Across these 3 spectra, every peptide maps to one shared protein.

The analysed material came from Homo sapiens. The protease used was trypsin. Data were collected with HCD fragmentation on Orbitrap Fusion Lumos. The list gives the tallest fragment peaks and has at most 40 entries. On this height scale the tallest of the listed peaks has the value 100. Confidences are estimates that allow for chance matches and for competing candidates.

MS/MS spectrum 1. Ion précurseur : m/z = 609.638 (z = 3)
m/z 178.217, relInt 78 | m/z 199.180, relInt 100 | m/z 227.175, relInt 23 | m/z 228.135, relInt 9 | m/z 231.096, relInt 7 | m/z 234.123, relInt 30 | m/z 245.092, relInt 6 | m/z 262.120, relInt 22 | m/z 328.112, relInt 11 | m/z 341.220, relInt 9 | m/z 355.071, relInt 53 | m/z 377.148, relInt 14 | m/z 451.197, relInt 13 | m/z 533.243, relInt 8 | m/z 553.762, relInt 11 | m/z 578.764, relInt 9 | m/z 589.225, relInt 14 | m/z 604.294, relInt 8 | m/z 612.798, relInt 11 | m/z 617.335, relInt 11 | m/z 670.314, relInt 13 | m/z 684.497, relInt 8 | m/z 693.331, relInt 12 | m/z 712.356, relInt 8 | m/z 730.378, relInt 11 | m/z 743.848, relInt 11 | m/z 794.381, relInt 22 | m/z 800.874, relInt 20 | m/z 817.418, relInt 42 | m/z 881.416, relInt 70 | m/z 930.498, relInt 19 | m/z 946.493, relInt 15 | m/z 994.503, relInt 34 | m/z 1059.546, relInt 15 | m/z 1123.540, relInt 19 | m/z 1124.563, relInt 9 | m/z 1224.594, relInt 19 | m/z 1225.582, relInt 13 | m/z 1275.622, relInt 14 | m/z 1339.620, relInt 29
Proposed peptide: LLNFDTELSTK[+114.0429]EM[+15.9949]R
Reliability: 99%
Marked peaks:
m/z 178.217, relInt 78, id ? | m/z 199.180, relInt 100, id a2 | m/z 227.175, relInt 23, id b2 | m/z 228.135, relInt 9, id internal LN | m/z 231.096, relInt 7, id internal TE | m/z 234.123, relInt 30, id internal NF-CO | m/z 245.092, relInt 6, id ? | m/z 262.120, relInt 22, id internal NF | m/z 328.112, relInt 11, id ? | m/z 341.220, relInt 9, id b3 | m/z 355.071, relInt 53, id ? | m/z 377.148, relInt 14, id internal NFD | m/z 451.197, relInt 13, id y3 | m/z 533.243, relInt 8, id ? | m/z 553.762, relInt 11, id y8-NH3++ | m/z 578.764, relInt 9, id ? | m/z 589.225, relInt 14, id ? | m/z 604.294, relInt 8, id y9-NH3++ | m/z 612.798, relInt 11, id y9++ | m/z 617.335, relInt 11, id ? | m/z 670.314, relInt 13, id y10++ | m/z 684.497, relInt 8, id ? | m/z 693.331, relInt 12, id y4 | m/z 712.356, relInt 8, id ? | m/z 730.378, relInt 11, id ? | m/z 743.848, relInt 11, id y11++ | m/z 794.381, relInt 22, id y5 | m/z 800.874, relInt 20, id y12++ | m/z 817.418, relInt 42, id y6-CH4SO | m/z 881.416, relInt 70, id y6 | m/z 930.498, relInt 19, id y7-CH4SO | m/z 946.493, relInt 15, id b8 | m/z 994.503, relInt 34, id y7 | m/z 1059.546, relInt 15, id y8-CH4SO | m/z 1123.540, relInt 19, id y8 | m/z 1124.563, relInt 9, id ? | m/z 1224.594, relInt 19, id y9 | m/z 1225.582, relInt 13, id ? | m/z 1275.622, relInt 14, id y10-CH4SO | m/z 1339.620, relInt 29, id y10

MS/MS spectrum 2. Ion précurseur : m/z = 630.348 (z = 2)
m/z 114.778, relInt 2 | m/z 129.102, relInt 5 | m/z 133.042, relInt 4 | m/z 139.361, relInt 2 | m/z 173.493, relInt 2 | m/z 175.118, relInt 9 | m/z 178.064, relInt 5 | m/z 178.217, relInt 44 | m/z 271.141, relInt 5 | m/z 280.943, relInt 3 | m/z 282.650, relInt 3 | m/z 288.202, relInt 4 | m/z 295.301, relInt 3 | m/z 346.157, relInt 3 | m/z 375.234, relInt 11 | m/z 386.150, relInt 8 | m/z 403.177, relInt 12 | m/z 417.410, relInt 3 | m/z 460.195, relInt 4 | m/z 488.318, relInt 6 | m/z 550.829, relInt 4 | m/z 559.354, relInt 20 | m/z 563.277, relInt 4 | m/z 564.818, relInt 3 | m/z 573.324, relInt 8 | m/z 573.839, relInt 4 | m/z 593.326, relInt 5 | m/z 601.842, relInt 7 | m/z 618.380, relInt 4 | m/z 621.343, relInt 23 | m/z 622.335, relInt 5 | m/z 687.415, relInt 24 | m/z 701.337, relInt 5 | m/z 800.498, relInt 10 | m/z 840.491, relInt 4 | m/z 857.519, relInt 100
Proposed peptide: C[+57.0215]K[+114.0429]GLQALSLR
Reliability: 99%
Marked peaks:
m/z 114.778, relInt 2, id ? | m/z 129.102, relInt 5, id ? | m/z 133.042, relInt 4, id a1 | m/z 139.361, relInt 2, id ? | m/z 173.493, relInt 2, id ? | m/z 175.118, relInt 9, id y1 | m/z 178.064, relInt 5, id ? | m/z 178.217, relInt 44, id ? | m/z 271.141, relInt 5, id ? | m/z 280.943, relInt 3, id ? | m/z 282.650, relInt 3, id ? | m/z 288.202, relInt 4, id y2 | m/z 295.301, relInt 3, id ? | m/z 346.157, relInt 3, id ? | m/z 375.234, relInt 11, id y3 | m/z 386.150, relInt 8, id b2-NH3 | m/z 403.177, relInt 12, id b2 | m/z 417.410, relInt 3, id ? | m/z 460.195, relInt 4, id b3 | m/z 488.318, relInt 6, id y4 | m/z 550.829, relInt 4, id ? | m/z 559.354, relInt 20, id y5 | m/z 563.277, relInt 4, id ? | m/z 564.818, relInt 3, id ? | m/z 573.324, relInt 8, id ? | m/z 573.839, relInt 4, id ? | m/z 593.326, relInt 5, id ? | m/z 601.842, relInt 7, id ? | m/z 618.380, relInt 4, id ? | m/z 621.343, relInt 23, id prec-H2O++ | m/z 622.335, relInt 5, id ? | m/z 687.415, relInt 24, id y6 | m/z 701.337, relInt 5, id b5 | m/z 800.498, relInt 10, id y7 | m/z 840.491, relInt 4, id y8-NH3 | m/z 857.519, relInt 100, id y8

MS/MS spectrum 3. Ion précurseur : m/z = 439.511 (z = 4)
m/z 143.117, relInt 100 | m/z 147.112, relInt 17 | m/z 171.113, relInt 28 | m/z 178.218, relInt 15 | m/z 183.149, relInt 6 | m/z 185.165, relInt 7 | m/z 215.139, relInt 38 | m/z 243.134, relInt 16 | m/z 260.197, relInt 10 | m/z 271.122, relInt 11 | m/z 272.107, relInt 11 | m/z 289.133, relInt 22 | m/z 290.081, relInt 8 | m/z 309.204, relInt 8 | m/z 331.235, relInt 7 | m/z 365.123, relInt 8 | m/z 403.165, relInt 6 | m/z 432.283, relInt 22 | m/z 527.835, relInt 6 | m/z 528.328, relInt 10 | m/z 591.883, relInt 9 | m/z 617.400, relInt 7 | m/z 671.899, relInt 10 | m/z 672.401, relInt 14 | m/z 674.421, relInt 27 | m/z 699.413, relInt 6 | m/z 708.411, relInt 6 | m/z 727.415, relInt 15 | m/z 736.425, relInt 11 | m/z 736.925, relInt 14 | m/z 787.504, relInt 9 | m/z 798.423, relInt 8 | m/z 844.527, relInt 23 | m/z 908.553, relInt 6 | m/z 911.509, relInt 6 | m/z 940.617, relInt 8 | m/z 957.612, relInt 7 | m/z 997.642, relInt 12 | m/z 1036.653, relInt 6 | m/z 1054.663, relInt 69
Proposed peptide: AVLEC[+57.0215]KPLGIK[+114.0429]TALK
Reliability: 99%
Marked peaks:
m/z 143.117, relInt 100, id a2 | m/z 147.112, relInt 17, id y1 | m/z 171.113, relInt 28, id b2 | m/z 178.218, relInt 15, id ? | m/z 183.149, relInt 6, id ? | m/z 185.165, relInt 7, id ? | m/z 215.139, relInt 38, id internal LE-CO | m/z 243.134, relInt 16, id internal LE | m/z 260.197, relInt 10, id y2 | m/z 271.122, relInt 11, id ? | m/z 272.107, relInt 11, id ? | m/z 289.133, relInt 22, id internal C[+57.0215]K | m/z 290.081, relInt 8, id internal EC[+57.0215] | m/z 309.204, relInt 8, id ? | m/z 331.235, relInt 7, id y3 | m/z 365.123, relInt 8, id ? | m/z 403.165, relInt 6, id internal LEC[+57.0215] | m/z 432.283, relInt 22, id y4 | m/z 527.835, relInt 6, id y9++ | m/z 528.328, relInt 10, id ? | m/z 591.883, relInt 9, id y10++ | m/z 617.400, relInt 7, id ? | m/z 671.899, relInt 10, id y11++ | m/z 672.401, relInt 14, id y11++ isotope | m/z 674.421, relInt 27, id y5 | m/z 699.413, relInt 6, id ? | m/z 708.411, relInt 6, id ? | m/z 727.415, relInt 15, id y12-H2O++ | m/z 736.425, relInt 11, id y12++ | m/z 736.925, relInt 14, id y12++ isotope | m/z 787.504, relInt 9, id y6 | m/z 798.423, relInt 8, id b7 | m/z 844.527, relInt 23, id y7 | m/z 908.553, relInt 6, id ? | m/z 911.509, relInt 6, id b8 | m/z 940.617, relInt 8, id ? | m/z 957.612, relInt 7, id y8 | m/z 997.642, relInt 12, id ? | m/z 1036.653, relInt 6, id y9-H2O | m/z 1054.663, relInt 69, id y9

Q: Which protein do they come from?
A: E3 ubiquitin-protein ligase RNF213 (RNF213, Q63HN8).